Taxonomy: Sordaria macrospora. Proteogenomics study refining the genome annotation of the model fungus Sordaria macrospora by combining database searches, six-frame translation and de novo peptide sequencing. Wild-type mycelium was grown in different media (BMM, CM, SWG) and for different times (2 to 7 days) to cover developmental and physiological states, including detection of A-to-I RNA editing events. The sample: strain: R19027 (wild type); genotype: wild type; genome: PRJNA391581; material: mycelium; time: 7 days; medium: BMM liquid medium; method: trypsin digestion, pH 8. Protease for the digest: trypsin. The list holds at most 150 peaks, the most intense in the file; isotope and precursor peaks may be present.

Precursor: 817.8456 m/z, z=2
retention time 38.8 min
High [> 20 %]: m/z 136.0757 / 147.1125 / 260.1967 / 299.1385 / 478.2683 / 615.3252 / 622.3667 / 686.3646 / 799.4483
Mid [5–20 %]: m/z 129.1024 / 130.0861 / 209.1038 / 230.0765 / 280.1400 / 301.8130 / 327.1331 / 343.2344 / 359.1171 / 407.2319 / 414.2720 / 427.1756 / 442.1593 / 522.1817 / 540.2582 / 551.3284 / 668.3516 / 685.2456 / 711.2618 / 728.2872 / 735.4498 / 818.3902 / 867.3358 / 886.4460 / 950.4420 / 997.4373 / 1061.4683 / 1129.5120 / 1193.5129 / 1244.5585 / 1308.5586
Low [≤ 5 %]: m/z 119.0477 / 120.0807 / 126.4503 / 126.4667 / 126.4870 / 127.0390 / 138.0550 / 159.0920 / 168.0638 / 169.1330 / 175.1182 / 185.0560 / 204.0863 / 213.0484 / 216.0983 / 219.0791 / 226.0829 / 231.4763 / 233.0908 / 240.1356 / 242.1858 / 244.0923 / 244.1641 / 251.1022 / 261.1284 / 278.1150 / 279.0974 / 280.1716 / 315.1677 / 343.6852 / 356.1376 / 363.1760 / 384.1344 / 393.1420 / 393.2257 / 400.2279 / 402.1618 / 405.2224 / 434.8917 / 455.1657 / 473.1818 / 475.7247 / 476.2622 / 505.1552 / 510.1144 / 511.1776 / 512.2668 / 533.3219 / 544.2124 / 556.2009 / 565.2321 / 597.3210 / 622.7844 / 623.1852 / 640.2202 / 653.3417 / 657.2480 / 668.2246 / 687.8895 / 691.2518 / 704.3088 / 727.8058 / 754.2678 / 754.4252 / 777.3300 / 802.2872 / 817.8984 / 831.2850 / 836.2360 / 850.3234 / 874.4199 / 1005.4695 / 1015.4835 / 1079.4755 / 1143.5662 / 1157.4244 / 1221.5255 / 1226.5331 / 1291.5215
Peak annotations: y1-H2O+ (129.1024), y1-NH3+ (130.0861), immonium Y (136.0757), y1+ (147.1125), int(AH) (209.1038), int(NE-CO) (216.0983), int(AM[+15.9949]) (219.0791), int(NE-H2O) (226.0829), int(DN) (230.0765), y2-H2O+ (242.1858), int(NE) (244.0923), int(YD-CO) (251.1022), y2+ (260.1967), int(M[+15.9949]L) (261.1284), int(YD) (279.0974), int(AHA) (280.1400), a2+ (299.1385), b2+ (327.1331), y3-CH4SO+ (343.2344), y6++ (343.6852), int(HAM[+15.9949]) (356.1376), int(DNE) (359.1171), int(YDN) (393.1420), int(LAHA) (393.2257), y7++ (400.2279), y3+ (407.2319), y4-CH4SO+ (414.2720), int(AHAM[+15.9949]) (427.1756), b3+ (442.1593), int(C[+47.9847]LAH) (473.1818), y8++ (475.7247), y4+ (478.2683), int(DNEC[+47.9847]) (510.1144), int(YDNE) (522.1817), y5-CH4SO+ (551.3284), b4+ (556.2009), y5+ (615.3252), y6-CH4SO+ (622.3667), a5+ (657.2480), b5-NH3+ (668.2246), b5+ (685.2456), y6+ (686.3646), y12-NH3++ (727.8058), y7-CH4SO+ (735.4498), y7+ (799.4483), b6+ (836.2360), y8-CH4SO+ (886.4460), y8+ (950.4420), y9-CH4SO+ (1015.4835), y9-H2O+ (1061.4683), y9+ (1079.4755), b9+ (1157.4244), y11-CH4SO+ (1244.5585), y11-NH3+ (1291.5215), y11+ (1308.5586)
First choice: YYDNEC[+47.9847]LAHAM[+15.9949]LK
Match confidence: 90%
Molecular formula: C69H103N17O25S2
Precursor mass error: +0.9 ppm
Share of listed intensity explained: 82%
Backbone bonds with an ion: 11 of 12
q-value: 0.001
Source protein: Stress-response A/B barrel domain-containing protein (SMACR_02890, A0A8S8ZNL7)
Protein positions: 84-96
Precursor neutral mass: 1633.677 Da